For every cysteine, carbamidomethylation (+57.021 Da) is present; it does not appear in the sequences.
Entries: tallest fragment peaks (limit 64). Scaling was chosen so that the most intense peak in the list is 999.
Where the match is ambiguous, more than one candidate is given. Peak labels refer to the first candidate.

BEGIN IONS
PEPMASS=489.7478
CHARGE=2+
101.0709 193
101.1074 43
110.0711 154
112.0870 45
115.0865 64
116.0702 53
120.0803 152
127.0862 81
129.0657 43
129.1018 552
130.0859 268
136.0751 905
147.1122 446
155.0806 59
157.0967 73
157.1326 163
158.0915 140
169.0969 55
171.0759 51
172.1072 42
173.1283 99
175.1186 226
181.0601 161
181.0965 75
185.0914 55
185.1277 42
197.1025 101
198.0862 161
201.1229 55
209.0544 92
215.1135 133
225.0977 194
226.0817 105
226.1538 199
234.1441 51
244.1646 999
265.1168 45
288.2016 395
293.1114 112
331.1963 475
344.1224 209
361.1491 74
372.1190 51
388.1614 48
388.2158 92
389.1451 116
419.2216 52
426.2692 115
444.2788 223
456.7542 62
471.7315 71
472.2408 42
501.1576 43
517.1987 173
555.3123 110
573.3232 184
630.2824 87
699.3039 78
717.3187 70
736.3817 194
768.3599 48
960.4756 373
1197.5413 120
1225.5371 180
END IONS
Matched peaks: 147.1122 [y1 +K]; 244.1646 [y2 +P]; 331.1963 [y3 +S]; 444.2788 [y4 +L]; 573.3232 [y5 +E]; 736.3817 [y6 +Y]; 129.1018 [y1-18]; 130.0859 [y1-17]; 226.1538 [y2-18]; 426.2692 [y4-18]; 555.3123 [y5-18]; 225.0977 [b2-18]; 226.0817 [b2-17]; 388.1614 [b3-18]; 389.1451 [b3-17]; 517.1987 [b4-18]; 630.2824 [b5-18]; 717.3187 [b6-18]; 101.0709 [a1]; 215.1135 [a2]; 157.0967 [int. SP-28]; 173.1283 [int. LS-28]; 185.0914 [int. SP]; 201.1229 [int. LS]; 265.1168 [int. YE-28]; 293.1114 [int. YE]; 101.1074 [imm. K]; 136.0751 [imm. Y]
Assignment: QNYELSPK (prob. 99%)
Mods: none
Molecular formula: C43H67N11O15
Calculated monoisotopic mass: 977.4818 Da
Explained intensity: 62%
Source protein: Proteasome subunit beta (DASC09_034690, A0AAV5QN33)
Order not fixed by the main ion series: Q1-N2

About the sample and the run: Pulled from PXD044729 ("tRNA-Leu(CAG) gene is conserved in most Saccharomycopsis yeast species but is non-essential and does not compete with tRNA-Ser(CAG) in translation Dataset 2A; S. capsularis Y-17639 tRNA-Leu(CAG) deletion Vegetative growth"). Derived from Saccharomycopsis capsularis. Experimental condition: strain: NRRL Y-17639; genotype: tRNA-Leu(CAG) deletion; material: cells; medium: YPD agar; time: 3 days vegetative growth. Protease for the digest: trypsin. The instrument in this experiment was Q Exactive. These are deconvoluted peaks, so an ion of higher charge, the precursor included, can appear at its 1+ m/z.